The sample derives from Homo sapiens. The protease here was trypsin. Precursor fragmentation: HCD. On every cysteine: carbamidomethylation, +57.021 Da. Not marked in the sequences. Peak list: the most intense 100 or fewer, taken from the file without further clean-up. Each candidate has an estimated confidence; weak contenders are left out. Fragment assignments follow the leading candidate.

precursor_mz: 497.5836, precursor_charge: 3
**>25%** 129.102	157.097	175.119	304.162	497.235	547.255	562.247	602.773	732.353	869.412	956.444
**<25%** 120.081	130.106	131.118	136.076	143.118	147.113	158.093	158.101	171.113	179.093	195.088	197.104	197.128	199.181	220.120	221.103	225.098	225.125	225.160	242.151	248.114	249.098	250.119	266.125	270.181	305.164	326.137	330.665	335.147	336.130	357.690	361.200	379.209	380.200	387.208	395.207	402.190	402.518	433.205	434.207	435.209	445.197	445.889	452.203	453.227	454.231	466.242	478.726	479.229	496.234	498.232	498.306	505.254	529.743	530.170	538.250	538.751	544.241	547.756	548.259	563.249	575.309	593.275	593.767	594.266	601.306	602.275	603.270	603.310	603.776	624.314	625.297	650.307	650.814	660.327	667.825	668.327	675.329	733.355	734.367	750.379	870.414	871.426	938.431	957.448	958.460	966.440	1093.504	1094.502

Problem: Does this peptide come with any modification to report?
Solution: Yes. Modification(s): carbamylation on the N-terminus.

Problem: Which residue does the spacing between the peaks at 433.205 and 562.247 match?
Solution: The match is glutamate (E): gap 129.042, residue mass 129.043.

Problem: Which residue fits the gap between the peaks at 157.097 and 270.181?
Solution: The spacing comes out at 113.084. That corresponds to leucine or isoleucine (L/I), residue mass 113.084.

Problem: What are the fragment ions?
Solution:
y1: 175.12
y2: 304.16
y3: 433.21
y4: 562.25
y5: 675.33
y6: 732.35
y7: 869.41
y7²⁺: 435.21
y8: 956.44
y8²⁺: 478.73
y9: 1093.50
y9²⁺: 547.26
y11²⁺: 667.83
b1: 157.10
b2: 270.18
b6²⁺: 380.20
y1-NH3: 158.09
y4-H2O: 544.24
y8-H2O: 938.43
y9-H2O²⁺: 538.25
y10-H2O²⁺: 602.28
y10-NH3²⁺: 602.77
b11-NH3²⁺: 650.31
a1: 129.10
int GI-CO: 143.12
int GI: 171.11
int HG: 195.09
int HS-CO: 197.10
int HS: 225.10
int LQ: 242.15
int QH: 266.13
int LQH: 379.21
int SHGI: 395.21
int LQHS: 466.24
a1+i: 130.11
b1+i: 158.10
y2+i: 305.16
y3+i: 434.21
y8²⁺+i: 479.23
y9-H2O²⁺+i: 538.75
y9²⁺+i: 547.76
y9²⁺+2i: 548.26
y4+i: 563.25
y10-NH3²⁺+i: 603.27
y10-NH3²⁺+2i: 603.78
b11-NH3²⁺+i: 650.81
y11²⁺+i: 668.33
y6+i: 733.36
y7+i: 870.41
y8+i: 957.45
y9+i: 1094.50

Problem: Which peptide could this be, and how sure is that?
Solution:
  [Carbamyl]-ILQHSHGIEEER (99%)

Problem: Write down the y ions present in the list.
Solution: y1, y2, y3, y4, y5, y6, y7, y8, y9 and y11.

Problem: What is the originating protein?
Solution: Rho guanine nucleotide exchange factor 2 (ARHGEF2, Q92974), residues 401 to 412.

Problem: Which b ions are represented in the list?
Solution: b1, b2 and b6.

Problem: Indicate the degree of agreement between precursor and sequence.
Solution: From the calculated m/z, 497.5831, an error of +1.1 ppm follows.